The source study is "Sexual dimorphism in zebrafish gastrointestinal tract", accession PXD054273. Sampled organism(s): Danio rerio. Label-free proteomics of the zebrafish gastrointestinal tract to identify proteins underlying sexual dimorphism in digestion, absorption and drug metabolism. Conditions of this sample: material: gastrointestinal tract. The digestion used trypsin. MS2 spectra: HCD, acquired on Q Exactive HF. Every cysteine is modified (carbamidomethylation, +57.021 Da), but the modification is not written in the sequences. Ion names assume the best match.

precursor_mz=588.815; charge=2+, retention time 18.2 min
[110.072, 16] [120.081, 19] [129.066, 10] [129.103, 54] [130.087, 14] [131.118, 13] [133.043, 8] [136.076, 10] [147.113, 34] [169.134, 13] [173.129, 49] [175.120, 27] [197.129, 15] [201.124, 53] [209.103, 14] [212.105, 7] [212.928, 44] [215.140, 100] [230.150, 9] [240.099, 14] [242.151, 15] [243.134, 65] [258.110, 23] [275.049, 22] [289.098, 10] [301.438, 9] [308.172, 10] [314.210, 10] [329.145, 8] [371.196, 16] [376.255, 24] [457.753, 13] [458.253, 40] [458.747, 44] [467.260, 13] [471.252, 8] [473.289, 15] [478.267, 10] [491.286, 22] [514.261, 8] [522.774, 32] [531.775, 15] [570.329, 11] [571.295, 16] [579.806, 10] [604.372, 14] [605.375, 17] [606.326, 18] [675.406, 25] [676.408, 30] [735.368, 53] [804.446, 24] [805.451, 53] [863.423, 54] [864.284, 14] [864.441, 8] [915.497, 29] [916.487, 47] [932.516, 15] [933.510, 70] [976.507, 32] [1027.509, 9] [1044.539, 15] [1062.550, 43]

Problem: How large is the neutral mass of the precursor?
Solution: Mass (neutral) 1175.615 Da, computed as (m/z − 1.00728) × 2.

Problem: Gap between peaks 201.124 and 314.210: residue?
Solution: Difference 113.086, in line with leucine or isoleucine (L/I) (residue mass 113.084).

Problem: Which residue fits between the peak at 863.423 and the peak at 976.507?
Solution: The spacing of 113.084 matches leucine or isoleucine (L/I), whose residue mass is 113.084.

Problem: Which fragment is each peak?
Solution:
863.423  y7
735.368  y6
201.124  b2
173.129  a2
976.507  y8
175.120  y1
606.326  y5
371.196  int LQE
579.806  prec-H2O++
314.210  b3
478.267  y4

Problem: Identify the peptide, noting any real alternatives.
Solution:
1. SLLQEQTTTR | confident

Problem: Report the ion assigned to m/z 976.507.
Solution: Peak m/z 976.507 -> y8: the last 8 residues (LQEQTTTR), charge 1+.

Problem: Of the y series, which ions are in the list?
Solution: y1, y4, y5, y6, y7 and y8.

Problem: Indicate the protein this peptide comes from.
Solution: Keratin 5 (krt5, F1QV31), residues 190 to 199; it is shared, with other genes numbering 1.

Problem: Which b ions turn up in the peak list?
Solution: b2 and b3.